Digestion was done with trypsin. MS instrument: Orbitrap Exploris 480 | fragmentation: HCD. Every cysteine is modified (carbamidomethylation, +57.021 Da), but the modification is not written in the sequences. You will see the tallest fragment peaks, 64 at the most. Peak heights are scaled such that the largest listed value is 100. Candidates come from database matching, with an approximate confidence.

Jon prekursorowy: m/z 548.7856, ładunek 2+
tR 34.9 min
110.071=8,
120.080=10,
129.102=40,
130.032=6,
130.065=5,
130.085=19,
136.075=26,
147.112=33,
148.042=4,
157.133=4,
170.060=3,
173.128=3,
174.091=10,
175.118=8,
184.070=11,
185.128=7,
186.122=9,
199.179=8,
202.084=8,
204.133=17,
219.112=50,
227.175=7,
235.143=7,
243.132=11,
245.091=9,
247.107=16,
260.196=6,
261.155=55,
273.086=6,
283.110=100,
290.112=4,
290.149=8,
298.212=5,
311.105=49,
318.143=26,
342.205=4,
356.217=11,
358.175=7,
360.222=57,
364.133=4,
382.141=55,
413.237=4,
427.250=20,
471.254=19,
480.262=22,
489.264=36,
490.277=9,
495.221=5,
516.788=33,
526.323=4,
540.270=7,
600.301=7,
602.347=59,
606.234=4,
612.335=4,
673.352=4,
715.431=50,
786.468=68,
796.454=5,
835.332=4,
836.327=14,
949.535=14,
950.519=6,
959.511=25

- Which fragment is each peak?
  129.102 -> y1-H2O; 130.085 -> y1-NH3; 136.075 -> immonium Y; 147.112 -> y1; 157.133 -> internal-AI-CO; 185.128 -> internal-AI; 186.122 -> y2-H2O; 199.179 -> internal-II-CO; 204.133 -> y2; 227.175 -> internal-II; 243.132 -> internal-IE; 247.107 -> b2-CH4SO; 261.155 -> y3; 283.110 -> a2; 298.212 -> internal-AII; 311.105 -> b2; 318.143 -> b3-CH4SO; 356.217 -> internal-IIE; 360.222 -> y4; 364.133 -> b3-H2O; 382.141 -> b3; 427.250 -> internal-AIIE; 471.254 -> y5-H2O; 489.264 -> y5; 495.221 -> b4; 516.788 -> precursor-CH4SO++; 540.270 -> precursor-NH3++; 602.347 -> y6; 673.352 -> b6-CH4SO; 715.431 -> y7; 786.468 -> y8; 949.535 -> y9

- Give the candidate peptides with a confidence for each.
  #1 M(ox)YAIIEVGGK, probability 99%

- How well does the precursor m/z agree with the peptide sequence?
  With a calculated m/z of 548.7890, the error comes to -6.2 ppm.

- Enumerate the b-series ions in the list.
  b2, b3 and b4.

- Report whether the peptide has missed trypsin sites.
  None.

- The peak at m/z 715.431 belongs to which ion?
  m/z 715.431 represents y7, namely the last 7 residues (IIEVGGK), charge 1+.